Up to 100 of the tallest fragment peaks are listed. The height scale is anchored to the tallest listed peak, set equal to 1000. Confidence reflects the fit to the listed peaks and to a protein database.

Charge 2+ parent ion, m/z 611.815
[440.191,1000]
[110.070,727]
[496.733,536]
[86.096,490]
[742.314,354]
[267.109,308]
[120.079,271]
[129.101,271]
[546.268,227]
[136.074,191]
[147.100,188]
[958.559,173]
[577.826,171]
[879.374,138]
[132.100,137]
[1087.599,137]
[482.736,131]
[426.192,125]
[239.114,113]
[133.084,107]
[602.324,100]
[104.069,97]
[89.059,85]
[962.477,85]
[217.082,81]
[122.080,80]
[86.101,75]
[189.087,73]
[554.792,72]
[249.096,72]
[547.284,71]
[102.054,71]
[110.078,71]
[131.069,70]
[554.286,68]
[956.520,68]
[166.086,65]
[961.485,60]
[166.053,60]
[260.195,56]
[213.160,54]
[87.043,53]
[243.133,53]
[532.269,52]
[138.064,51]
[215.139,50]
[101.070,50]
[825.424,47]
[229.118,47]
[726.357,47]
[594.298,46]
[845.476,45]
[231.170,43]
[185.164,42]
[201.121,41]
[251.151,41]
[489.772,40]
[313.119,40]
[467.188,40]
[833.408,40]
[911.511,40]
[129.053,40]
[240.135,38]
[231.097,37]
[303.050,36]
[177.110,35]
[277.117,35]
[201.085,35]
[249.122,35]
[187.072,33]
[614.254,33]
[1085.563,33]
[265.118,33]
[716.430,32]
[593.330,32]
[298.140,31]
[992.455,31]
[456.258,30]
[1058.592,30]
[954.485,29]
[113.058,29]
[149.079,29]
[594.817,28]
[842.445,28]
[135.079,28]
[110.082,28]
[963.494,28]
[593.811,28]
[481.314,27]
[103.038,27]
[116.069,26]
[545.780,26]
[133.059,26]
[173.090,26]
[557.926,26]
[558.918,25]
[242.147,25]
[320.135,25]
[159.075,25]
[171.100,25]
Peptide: HEAEFQHLVL
Confidence: very high
Calculated mass: 1221.6142 Da; Intensity explained: 53%; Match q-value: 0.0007; From protein: NBAS subunit of NRZ tethering complex (NBAS, A2RRP1); Precursor neutral mass: 1221.615 Da; Order taken from the database: A3-E4
Fragment ions: 86.096 Imm-L/I, 101.070 Imm-Q, 102.054 Imm-E, 110.070 Imm-H, 120.079 Imm-F, 132.100 y1, 201.085 internal EA, 213.160 y2-H2O, 231.170 y2, 239.114 a2, 249.096 b2-H2O, 249.122 internal EF-CO, 251.151 internal HL, 267.109 b2, 277.117 internal EF, 320.135 b3-H2O, 440.191 b7++, 467.188 b4, 481.314 y4, 496.733 b8++, 546.268 b9++, 614.254 b5, 742.314 b6, 879.374 b7, 956.520 y8, 992.455 b8, 1085.563 y9

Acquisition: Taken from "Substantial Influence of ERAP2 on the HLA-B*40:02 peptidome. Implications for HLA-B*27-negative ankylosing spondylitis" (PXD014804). Source organism: Homo sapiens. Sample conditions: strain: HMy2.C1R transfected with HLA-B*40:02; material: B lymphoblastoid cells; extract: HLA class I-bound peptides (W6/32 immunoaffinity, acid elution). These are peptides measured without any protease digest. Fragmentation was carried out by HCD, with Q Exactive as the instrument.